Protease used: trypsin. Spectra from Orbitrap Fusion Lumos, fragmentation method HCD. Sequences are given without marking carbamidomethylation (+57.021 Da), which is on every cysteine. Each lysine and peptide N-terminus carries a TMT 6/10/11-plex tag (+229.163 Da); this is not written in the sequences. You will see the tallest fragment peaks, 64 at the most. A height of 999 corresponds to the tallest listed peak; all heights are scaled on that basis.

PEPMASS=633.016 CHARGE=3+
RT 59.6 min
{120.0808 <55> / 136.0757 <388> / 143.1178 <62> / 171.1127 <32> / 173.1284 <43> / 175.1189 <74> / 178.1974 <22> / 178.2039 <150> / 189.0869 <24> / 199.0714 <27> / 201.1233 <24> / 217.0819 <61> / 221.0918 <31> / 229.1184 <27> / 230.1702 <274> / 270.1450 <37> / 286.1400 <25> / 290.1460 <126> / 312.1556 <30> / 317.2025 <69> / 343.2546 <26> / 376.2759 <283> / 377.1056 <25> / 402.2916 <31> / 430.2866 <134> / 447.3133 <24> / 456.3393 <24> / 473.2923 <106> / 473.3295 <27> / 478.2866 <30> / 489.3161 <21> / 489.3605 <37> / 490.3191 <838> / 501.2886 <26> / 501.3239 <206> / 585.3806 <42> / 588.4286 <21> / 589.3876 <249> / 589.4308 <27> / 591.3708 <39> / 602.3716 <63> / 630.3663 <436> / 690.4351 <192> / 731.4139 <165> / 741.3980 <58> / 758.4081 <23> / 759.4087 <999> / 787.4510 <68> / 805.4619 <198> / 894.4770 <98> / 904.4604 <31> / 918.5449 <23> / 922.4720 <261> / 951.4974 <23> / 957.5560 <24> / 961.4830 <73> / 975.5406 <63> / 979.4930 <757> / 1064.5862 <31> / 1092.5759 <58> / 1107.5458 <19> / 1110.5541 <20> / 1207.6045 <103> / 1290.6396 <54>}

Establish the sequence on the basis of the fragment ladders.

Charge 3+ and m/z 633.016 put the neutral mass of the precursor at 1896.026 Da.

Reading the y ions from the C-terminus, with water plus a proton (19.018) as the start:
y1 376.2759: +357.2581 = K(+229.16)
y2 490.3191: +114.0432 = N
y3 589.3876: +99.0685 = V
y4 690.4351: +101.0475 = T
y5 805.4619: +115.0268 = D
y6 918.5449: +113.0830 = L/I
Last y ion to whole peptide (MH+): 978.49 = a stretch that the mass alone does not identify

We read the b series from the N-terminus, starting from a proton (1.007):
b1 317.2025: +316.1952 = S with the terminal +229.16
b2 430.2866: +113.0841 = L/I
b3 501.3239: +71.0373 = A
b4 630.3663: +129.0424 = E
b5 759.4087: +129.0424 = E
b6 922.4720: +163.0633 = Y
b7 979.4930: +57.0210 = G
b8 1092.5759: +113.0829 = L/I
b9 1207.6045: +115.0286 = D

Peptide: SLAEEYGLDTVNK | calculated mass: 1896.025 Da. The ladders do not distinguish L from I.

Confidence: confident
Assigned peaks: 376.28 [y1], 490.32 [y2], 589.39 [y3], 690.44 [y4], 805.46 [y5], 918.54 [y6], 317.20 [b1], 430.29 [b2], 501.32 [b3], 630.37 [b4], 759.41 [b5], 922.47 [b6], 979.49 [b7], 1092.58 [b8], 1207.60 [b9], 473.29 [y2-NH3], 787.45 [y5-H2O], 957.56 [y7-H2O], 741.40 [b5-H2O], 904.46 [b6-H2O], 961.48 [b7-H2O], 1290.64 [b10-H2O], 402.29 [a2], 473.33 [a3], 602.37 [a4], 731.41 [a5], 894.48 [a6], 951.50 [a7], 1064.59 [a8], 143.12 [internal GL-CO], 171.11 [internal GL], 173.13 [internal TV-CO], 189.09 [internal DT-CO], 199.07 [internal DT-H2O], 201.12 [internal TV], 217.08 [internal DT], 221.09 [internal YG], 229.12 [internal LD], 286.14 [internal GLD], 136.08 [imm(Y)], 230.17 [whole tag]